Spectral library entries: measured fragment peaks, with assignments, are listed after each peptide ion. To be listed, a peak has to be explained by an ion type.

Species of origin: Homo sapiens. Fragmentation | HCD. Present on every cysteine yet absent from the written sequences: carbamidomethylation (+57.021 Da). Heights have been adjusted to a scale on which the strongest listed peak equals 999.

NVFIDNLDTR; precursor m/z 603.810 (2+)
mass=120.082, height=179 imm(F)
mass=175.120, height=51 y1
mass=186.125, height=728 a2
mass=214.120, height=276 b2
mass=233.166, height=96 internal FI-CO
mass=261.161, height=24 internal FI
mass=276.168, height=356 y2
mass=344.163, height=11 b3-NH3
mass=361.188, height=178 b3
mass=376.190, height=12 internal FID
mass=391.196, height=36 y3
mass=618.324, height=221 y5
mass=716.331, height=14 y6-NH3
mass=733.350, height=396 y6
mass=846.436, height=353 y7
mass=975.497, height=14 y8-H2O
mass=993.504, height=999 y8
Probability correct: 0.99

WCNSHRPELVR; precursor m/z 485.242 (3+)
mass=110.071, height=130 imm(H)
mass=112.087, height=67 imm(R-NH3)
mass=133.043, height=19 imm(C(cam))
mass=157.108, height=25 y1-H2O
mass=158.092, height=76 y1-NH3
mass=159.091, height=999 imm(W)
mass=175.119, height=453 y1
mass=199.107, height=17 internal PE-CO
mass=213.159, height=22 internal LV
mass=227.102, height=25 internal PE
mass=257.160, height=25 y2-NH3
mass=274.187, height=20 y2
mass=307.185, height=56 y5^2
mass=319.121, height=22 a2
mass=340.184, height=19 internal PEL
mass=347.118, height=17 b2
mass=385.238, height=90 y6^2
mass=387.272, height=97 y3
mass=412.666, height=59 b6-NH3^2
mass=453.763, height=80 y7^2
mass=479.565, height=735 precursor-NH3^3
mass=488.769, height=21 y8-NH3^2
mass=497.279, height=141 y8^2
mass=498.295, height=20 y4-H2O
mass=516.308, height=22 y4
mass=525.713, height=56 b8-NH3^2
mass=545.299, height=21 y9-H2O^2
mass=545.791, height=79 y9-NH3^2
mass=554.303, height=418 y9^2
mass=582.254, height=42 b9-NH3^2
mass=613.365, height=271 y5
mass=625.312, height=20 y10-H2O^2
mass=625.809, height=114 y10-NH3^2
mass=631.785, height=27 b10-NH3^2
mass=634.319, height=614 y10^2
mass=668.223, height=20 b5-NH3
mass=752.438, height=46 y6-NH3
mass=889.505, height=19 y7-NH3
Probability correct: 0.99

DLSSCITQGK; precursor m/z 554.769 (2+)
mass=84.045, height=22 imm(Q-NH3)
mass=84.081, height=21 imm(K-NH3)
mass=86.097, height=230 imm(L/I)
mass=88.040, height=52 a1
mass=129.102, height=44 y1-H2O
mass=130.087, height=19 y1-NH3
mass=133.043, height=68 imm(C(cam))
mass=147.076, height=16 internal SS-CO
mass=147.113, height=39 y1
mass=157.060, height=24 internal SS-H2O
mass=175.072, height=12 internal SS
mass=186.124, height=11 y2-H2O
mass=201.123, height=999 a2
mass=204.134, height=98 y2
mass=229.118, height=192 b2
mass=298.142, height=15 b3-H2O
mass=314.183, height=14 y3-H2O
mass=315.166, height=23 y3-NH3
mass=316.151, height=15 b3
mass=317.091, height=14 internal SSC-H2O
mass=332.191, height=47 y3
mass=335.101, height=15 internal SSC
mass=353.682, height=20 y6^2
mass=397.197, height=19 y7^2
mass=433.240, height=123 y4
mass=546.323, height=71 y5
mass=706.351, height=101 y6
mass=793.386, height=254 y7
mass=862.400, height=16 y8-H2O
mass=863.390, height=13 y8-NH3
mass=880.417, height=337 y8
Probability correct: 0.99

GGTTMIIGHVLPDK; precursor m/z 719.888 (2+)
mass=110.071, height=150 imm(H)
mass=129.102, height=172 y1-H2O
mass=130.086, height=113 y1-NH3
mass=147.112, height=219 y1
mass=183.148, height=25 internal LP-CO
mass=185.092, height=137 internal PD-CO
mass=185.165, height=100 internal VL-CO
mass=195.087, height=77 internal GH
mass=198.086, height=80 b3-H2O
mass=205.100, height=53 internal TM-CO
mass=211.143, height=42 internal LP
mass=213.087, height=87 internal PD
mass=213.158, height=70 internal VL
mass=216.097, height=71 b3
mass=233.095, height=112 internal TM
mass=244.129, height=45 y2-H2O
mass=262.138, height=160 y2
mass=294.155, height=227 internal GHV
mass=299.134, height=323 b4-H2O
mass=308.170, height=87 internal IGH
mass=317.143, height=67 b4
mass=341.181, height=97 y3-H2O
mass=346.180, height=38 internal TMI
mass=350.216, height=49 internal HVL
mass=359.191, height=999 y3
mass=407.239, height=278 internal IGHV
mass=421.252, height=53 internal IIGH
mass=430.174, height=299 b5-H2O
mass=439.756, height=30 y8^2
mass=448.183, height=147 b5
mass=472.275, height=355 y4
mass=496.297, height=50 y9^2
mass=533.269, height=48 a6
mass=543.259, height=162 b6-H2O
mass=561.265, height=93 b6
mass=561.820, height=31 y10^2
mass=571.343, height=111 y5
mass=612.338, height=64 y11^2
mass=708.405, height=150 y6
mass=765.423, height=594 y7
mass=850.423, height=29 b9-H2O
mass=868.428, height=140 b9
mass=878.505, height=663 y8
mass=967.498, height=215 b10
mass=991.592, height=482 y9
mass=1062.583, height=43 b11-H2O
mass=1080.585, height=303 b11
mass=1122.627, height=222 y10
mass=1223.676, height=100 y11
Probability correct: 0.99